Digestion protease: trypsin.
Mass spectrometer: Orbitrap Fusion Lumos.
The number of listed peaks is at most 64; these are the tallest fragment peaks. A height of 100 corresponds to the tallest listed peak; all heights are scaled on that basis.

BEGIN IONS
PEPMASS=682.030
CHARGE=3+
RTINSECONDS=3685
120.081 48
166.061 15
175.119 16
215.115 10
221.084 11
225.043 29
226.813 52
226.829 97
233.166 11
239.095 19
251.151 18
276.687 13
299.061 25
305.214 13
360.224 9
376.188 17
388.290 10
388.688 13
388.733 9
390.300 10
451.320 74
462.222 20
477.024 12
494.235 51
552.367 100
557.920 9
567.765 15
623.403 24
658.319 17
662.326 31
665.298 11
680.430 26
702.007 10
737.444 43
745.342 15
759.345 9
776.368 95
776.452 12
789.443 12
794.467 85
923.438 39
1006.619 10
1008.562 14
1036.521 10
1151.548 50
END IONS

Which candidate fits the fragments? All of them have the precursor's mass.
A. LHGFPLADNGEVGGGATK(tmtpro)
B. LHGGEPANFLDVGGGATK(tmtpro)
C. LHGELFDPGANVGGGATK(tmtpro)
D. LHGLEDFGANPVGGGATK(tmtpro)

B, sequence LHGGEPANFLDVGGGATK(tmtpro).

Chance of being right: 99%
Fragment assignments:
120.081 F immonium
251.151 b2
276.687 y2^2
305.214 intact tag
360.224 y5-H2O^2
376.188 int FLD
388.688 b8^2
388.733 y6-H2O^2
451.320 y1
462.222 b9^2
494.235 b5
552.367 y2
567.765 b11-NH3^2
623.403 y3
658.319 int PANFLD
662.326 b7
680.430 y4
737.444 y5
759.345 b8-NH3
776.368 b8
776.452 y6-H2O
794.467 y6
923.438 b9
1008.562 y8
1036.521 b10
1151.548 b11